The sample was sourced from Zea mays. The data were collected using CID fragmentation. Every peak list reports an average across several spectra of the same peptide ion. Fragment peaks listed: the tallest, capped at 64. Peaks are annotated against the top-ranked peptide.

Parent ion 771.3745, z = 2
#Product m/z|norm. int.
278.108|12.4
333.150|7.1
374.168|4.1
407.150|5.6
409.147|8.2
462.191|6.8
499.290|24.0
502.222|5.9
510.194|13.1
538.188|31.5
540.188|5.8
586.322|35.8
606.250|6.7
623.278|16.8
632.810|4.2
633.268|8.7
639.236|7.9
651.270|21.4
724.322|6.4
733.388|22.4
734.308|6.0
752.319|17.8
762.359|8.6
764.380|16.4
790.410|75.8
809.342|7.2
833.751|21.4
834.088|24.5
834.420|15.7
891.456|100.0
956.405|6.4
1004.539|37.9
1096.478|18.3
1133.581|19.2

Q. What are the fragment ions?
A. 278.11 -> b3 | 374.17 -> int(MEI) | 409.15 -> b4 | 499.29 -> y4 | 510.19 -> a5 | 538.19 -> b5 | 586.32 -> y5 | 623.28 -> a6 | 632.81 -> y11++ | 651.27 -> b6 | 724.32 -> a7 | 733.39 -> y6 | 734.31 -> b7-H2O | 752.32 -> b7 | 762.36 -> parent-H2O++ | 790.41 -> y7 | 809.34 -> b8 | 891.46 -> y8 | 956.41 -> b9 | 1004.54 -> y9 | 1133.58 -> y10

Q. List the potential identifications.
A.
1. GGYMEITGFSPQVR (prob. 99%)

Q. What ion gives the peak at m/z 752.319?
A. m/z 752.319, ion b7, the first 7 residues (GGYMEIT), charge 1+.

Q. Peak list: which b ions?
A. b3, b4, b5, b6, b7, b8 and b9.